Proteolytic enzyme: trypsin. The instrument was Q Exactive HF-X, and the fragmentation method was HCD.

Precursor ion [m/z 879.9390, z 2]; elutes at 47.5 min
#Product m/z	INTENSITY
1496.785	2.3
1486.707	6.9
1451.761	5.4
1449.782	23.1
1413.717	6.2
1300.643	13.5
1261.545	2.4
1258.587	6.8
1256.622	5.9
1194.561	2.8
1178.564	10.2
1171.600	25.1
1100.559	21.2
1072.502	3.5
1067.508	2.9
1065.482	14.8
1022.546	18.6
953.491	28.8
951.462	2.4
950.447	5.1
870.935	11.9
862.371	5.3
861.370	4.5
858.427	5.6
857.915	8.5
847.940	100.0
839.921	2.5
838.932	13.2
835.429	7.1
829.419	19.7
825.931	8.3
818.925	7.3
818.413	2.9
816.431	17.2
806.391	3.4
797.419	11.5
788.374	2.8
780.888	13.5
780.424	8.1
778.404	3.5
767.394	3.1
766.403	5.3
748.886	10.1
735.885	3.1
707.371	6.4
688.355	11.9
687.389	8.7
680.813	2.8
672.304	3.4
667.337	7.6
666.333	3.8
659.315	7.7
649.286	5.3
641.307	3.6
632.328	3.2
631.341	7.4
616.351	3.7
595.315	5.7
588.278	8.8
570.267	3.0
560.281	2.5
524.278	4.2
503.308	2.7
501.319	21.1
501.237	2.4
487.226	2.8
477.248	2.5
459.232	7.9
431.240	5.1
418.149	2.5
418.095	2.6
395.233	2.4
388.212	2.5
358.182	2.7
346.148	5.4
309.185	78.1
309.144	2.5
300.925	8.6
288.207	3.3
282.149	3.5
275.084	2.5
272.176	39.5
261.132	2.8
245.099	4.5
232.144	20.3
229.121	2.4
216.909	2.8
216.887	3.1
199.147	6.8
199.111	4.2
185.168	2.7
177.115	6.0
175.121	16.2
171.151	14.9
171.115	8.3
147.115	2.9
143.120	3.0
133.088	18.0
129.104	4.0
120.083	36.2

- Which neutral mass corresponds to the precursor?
  Result 1757.863 Da; calc: (m/z − 1.00728) × 2.

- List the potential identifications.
  TPM[Oxidation]LEAFHEADNVLR
Conf.: 0.99

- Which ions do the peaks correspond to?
  847.940,precursor-CH4SO++
120.083,imm(F)
953.491,y8
1171.600,y10
1100.559,y9
501.319,y4
829.419,y14++
816.431,y7
175.121,y1
1300.643,y11
780.888,y13++
870.935,precursor-H2O++
797.419,y14-CH4SO++
748.886,y13-CH4SO++
588.278,b5
687.389,y6
171.115,a2
459.232,b4
659.315,b6
707.371,y12++
1413.717,y12
595.315,b6-CH4SO
346.148,b3
431.240,a4
199.111,b2
524.278,b5-CH4SO
616.351,y5
641.307,b6-H2O
282.149,b3-CH4SO
1072.502,b9
806.391,b7
288.207,y2
570.267,b5-H2O
1194.561,b11-CH4SO
487.226,int. PM[Oxidation]LE
788.374,b7-H2O
358.182,int. PM[Oxidation]L
477.248,y8++
560.281,a5
395.233,b4-CH4SO

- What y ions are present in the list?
  y1, y2, y4, y5, y6, y7, y8, y9, y10, y11, y12, y13 and y14.

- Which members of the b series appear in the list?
  b2, b3, b4, b5, b6, b7 and b9.

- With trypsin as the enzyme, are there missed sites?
  There are none.